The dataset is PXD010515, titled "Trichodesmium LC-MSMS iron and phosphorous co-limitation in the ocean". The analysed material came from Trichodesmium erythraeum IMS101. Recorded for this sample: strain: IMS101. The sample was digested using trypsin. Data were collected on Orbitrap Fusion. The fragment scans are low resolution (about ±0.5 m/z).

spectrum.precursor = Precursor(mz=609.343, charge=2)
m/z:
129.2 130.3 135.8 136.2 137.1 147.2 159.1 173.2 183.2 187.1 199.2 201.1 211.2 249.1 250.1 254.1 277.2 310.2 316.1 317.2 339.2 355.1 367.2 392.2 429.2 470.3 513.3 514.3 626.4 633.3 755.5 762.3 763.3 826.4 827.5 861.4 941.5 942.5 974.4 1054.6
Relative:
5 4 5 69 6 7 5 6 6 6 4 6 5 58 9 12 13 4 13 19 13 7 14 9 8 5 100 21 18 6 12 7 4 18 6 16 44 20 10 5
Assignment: YLDAEIPVGIK 0.99
Modified residues: none | Calculated monoisotopic mass: 1216.6703 Da | Bond coverage: 8 of 10 | Protein: Cytochrome c-550-like protein (psbV2, Q111E8)
Ion assignments: 513.3 -> y5; 249.1 -> a2; 941.5 -> y9; 514.3 -> y5 13C; 942.5 -> y9 13C; 317.2 -> y3; 826.4 -> y8; 626.4 -> y6; 277.2 -> b2; 755.5 -> y7; 392.2 -> b3; 147.2 -> y1; 827.5 -> y8 13C; 1054.6 -> y10; 129.2 -> y1-H2O